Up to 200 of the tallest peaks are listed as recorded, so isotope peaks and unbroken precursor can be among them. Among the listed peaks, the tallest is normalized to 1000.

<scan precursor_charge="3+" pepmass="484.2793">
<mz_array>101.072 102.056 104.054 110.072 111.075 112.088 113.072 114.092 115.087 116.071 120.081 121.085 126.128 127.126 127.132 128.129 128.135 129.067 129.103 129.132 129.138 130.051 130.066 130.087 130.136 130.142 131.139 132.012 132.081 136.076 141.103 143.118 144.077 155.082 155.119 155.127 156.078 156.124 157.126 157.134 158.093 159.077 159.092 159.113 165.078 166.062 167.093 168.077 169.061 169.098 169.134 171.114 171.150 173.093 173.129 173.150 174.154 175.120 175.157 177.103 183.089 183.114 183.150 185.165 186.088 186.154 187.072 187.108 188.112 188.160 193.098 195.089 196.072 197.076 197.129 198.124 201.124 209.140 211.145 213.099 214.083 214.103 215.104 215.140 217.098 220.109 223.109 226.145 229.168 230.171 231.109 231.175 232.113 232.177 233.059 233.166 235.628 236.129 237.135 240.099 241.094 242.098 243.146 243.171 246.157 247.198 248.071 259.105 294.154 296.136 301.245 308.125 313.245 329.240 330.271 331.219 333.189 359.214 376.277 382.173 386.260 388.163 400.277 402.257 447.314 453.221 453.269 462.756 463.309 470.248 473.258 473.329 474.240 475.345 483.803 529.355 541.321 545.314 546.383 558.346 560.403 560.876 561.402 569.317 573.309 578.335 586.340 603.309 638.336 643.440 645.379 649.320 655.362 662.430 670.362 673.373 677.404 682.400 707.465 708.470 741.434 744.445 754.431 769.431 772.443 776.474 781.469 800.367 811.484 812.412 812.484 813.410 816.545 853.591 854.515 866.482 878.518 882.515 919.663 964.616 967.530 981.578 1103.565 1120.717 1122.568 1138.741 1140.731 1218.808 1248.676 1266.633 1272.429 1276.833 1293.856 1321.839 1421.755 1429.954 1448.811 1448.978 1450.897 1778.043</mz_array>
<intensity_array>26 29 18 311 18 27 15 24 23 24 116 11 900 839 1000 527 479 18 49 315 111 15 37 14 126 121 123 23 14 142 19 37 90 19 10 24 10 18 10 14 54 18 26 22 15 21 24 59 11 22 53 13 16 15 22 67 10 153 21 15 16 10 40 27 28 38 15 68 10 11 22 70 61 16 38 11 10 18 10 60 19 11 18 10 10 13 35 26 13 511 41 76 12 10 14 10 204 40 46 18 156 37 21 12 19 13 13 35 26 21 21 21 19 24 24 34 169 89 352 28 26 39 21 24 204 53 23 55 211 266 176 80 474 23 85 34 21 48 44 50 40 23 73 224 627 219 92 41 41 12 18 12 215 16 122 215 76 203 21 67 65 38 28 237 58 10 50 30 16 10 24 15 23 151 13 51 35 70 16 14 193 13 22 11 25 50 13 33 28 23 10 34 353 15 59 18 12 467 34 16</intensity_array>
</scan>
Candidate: [+229.1629]-EDVPVLVHGTR (99%)
Mods: a TMT 6/10/11-plex tag on the N-terminus
Explained intensity: 55%
Backbone bonds with an ion: 9 of 10
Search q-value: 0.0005
Measured neutral mass: 1449.816 Da
Fragment annotation:
| m/z | ion |
|---|---|
| 102.056 | imm E |
| 110.072 | imm H |
| 111.075 | imm H 13C |
| 112.088 | imm R-NH3 |
| 126.128 | reporter |
| 127.126 | reporter |
| 127.132 | reporter |
| 128.129 | reporter |
| 128.135 | reporter |
| 129.132 | reporter |
| 129.138 | reporter |
| 130.136 | reporter |
| 130.142 | reporter |
| 131.139 | reporter |
| 158.093 | y1-NH3 |
| 175.120 | y1 |
| 230.171 | tag ion |
| 231.175 | tag ion 13C |
| 232.177 | tag ion 13C2 |
| 235.628 | y4²⁺ |
| 236.129 | y4²⁺ 13C |
| 296.136 | internal HGT |
| 331.219 | a1 |
| 333.189 | y3 |
| 359.214 | b1 |
| 453.221 | y4-NH3 |
| 470.248 | y4 |
| 474.240 | b2 |
| 545.314 | a3 |
| 569.317 | y5 |
| 573.309 | b3 |
| 670.362 | b4 |
| 682.400 | y6 |
| 741.434 | a5 |
| 769.431 | b5 |
| 781.469 | y7 |
| 854.515 | a6 |
| 878.518 | y8 |
| 882.515 | b6 |
| 981.578 | b7 |

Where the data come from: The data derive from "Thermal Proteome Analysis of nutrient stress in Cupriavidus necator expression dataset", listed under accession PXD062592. Sample source (organism): Cupriavidus necator H16. Sample details: strain: H16; material: cells. Proteins were cut into peptides with trypsin. Instrument for these spectra: Q Exactive. These are deconvoluted peaks, so an ion of higher charge, the precursor included, can appear at its 1+ m/z.